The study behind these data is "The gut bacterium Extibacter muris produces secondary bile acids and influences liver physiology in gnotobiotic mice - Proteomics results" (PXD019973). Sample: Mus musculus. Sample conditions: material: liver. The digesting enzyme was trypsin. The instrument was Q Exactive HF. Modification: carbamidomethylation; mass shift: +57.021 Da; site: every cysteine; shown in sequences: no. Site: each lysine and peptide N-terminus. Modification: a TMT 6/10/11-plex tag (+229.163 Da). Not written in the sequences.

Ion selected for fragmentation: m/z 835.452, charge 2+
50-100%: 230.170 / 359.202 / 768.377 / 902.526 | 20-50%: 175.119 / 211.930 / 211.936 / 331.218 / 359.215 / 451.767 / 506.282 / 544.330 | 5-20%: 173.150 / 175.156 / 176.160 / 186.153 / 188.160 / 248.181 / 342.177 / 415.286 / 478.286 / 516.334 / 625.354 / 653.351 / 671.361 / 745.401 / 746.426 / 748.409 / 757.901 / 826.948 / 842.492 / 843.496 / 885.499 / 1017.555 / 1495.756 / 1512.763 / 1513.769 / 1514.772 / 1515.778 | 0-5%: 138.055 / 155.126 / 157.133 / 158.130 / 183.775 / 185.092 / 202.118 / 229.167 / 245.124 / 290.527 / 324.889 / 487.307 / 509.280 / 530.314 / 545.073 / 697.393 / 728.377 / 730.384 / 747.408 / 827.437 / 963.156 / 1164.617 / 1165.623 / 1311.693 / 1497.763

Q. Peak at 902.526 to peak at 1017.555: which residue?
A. The peaks are 115.029 apart, matching asparagine (N) with deamidation with residue mass 115.027.

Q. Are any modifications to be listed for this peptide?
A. Yes, it bears deamidation on N4.

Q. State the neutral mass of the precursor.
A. 1668.889 Da, from (m/z − 1.00728) × 2.

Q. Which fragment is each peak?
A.
230.17 → cleaved tag
902.53 → y6
768.38 → b4
359.20 → y3
331.22 → a1
451.77 → y6(2+)
359.22 → b1
175.12 → y1
506.28 → b2
544.33 → int(GKE)
885.50 → y6-NH3
415.29 → int(GK)
478.29 → a2
653.35 → b3
1017.56 → y7
625.35 → a3
342.18 → y3-NH3
245.12 → y2-NH3
1165.62 → b6-NH3
487.31 → int(KE)
1311.69 → b7
530.31 → int(N[+0.9840]GK)
509.28 → y7(2+)
1164.62 → y8
185.09 → int(PS)

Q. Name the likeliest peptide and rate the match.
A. EFFN[+0.9840]GKEPSR, probability 0.99

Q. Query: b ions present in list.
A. b1, b2, b3, b4 and b7.